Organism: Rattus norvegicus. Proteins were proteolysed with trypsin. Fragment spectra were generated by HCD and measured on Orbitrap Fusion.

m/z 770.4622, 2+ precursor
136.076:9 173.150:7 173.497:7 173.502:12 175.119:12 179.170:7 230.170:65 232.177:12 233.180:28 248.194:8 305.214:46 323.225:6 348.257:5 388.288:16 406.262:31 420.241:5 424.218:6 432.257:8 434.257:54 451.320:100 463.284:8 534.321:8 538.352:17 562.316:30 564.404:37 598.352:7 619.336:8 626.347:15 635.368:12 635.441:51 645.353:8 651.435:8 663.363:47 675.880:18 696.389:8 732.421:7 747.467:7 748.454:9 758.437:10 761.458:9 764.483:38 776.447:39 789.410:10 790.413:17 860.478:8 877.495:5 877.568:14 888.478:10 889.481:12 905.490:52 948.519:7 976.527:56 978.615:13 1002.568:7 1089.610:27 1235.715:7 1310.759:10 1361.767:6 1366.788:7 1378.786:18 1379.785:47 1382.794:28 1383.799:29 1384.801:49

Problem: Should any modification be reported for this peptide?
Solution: Yes, it carries a TMTpro tag on the N-terminus and a TMTpro tag on K9.

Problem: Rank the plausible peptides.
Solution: [TMTpro]-TGAELEALK[TMTpro]
Assignment confidence: 99%
Other contenders: nothing close

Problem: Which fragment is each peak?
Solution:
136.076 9 ?
173.150 7 ?
173.497 7 ?
173.502 12 ?
175.119 12 ?
179.170 7 ?
230.170 65 ?
232.177 12 ?
233.180 28 ?
248.194 8 ?
305.214 46 tag ion
323.225 6 ?
348.257 5 ?
388.288 16 ?
406.262 31 b1
420.241 5 ?
424.218 6 ?
432.257 8 ?
434.257 54 ?
451.320 100 y1
463.284 8 b2
534.321 8 b3
538.352 17 ?
562.316 30 ?
564.404 37 y2
598.352 7 ?
619.336 8 ?
626.347 15 ?
635.368 12 a4
635.441 51 y3
645.353 8 b4-H2O
651.435 8 ?
663.363 47 b4
675.880 18 ?
696.389 8 ?
732.421 7 ?
747.467 7 ?
748.454 9 a5
758.437 10 b5-H2O
761.458 9 prec-H2O 2+
764.483 38 y4
776.447 39 b5
789.410 10 ?
790.413 17 ?
860.478 8 ?
877.495 5 a6
877.568 14 y5
888.478 10 ?
889.481 12 ?
905.490 52 b6
948.519 7 ?
976.527 56 b7
978.615 13 ?
1002.568 7 ?
1089.610 27 b8
1235.715 7 ?
1310.759 10 ?
1361.767 6 ?
1366.788 7 ?
1378.786 18 ?
1379.785 47 ?
1382.794 28 ?
1383.799 29 ?
1384.801 49 ?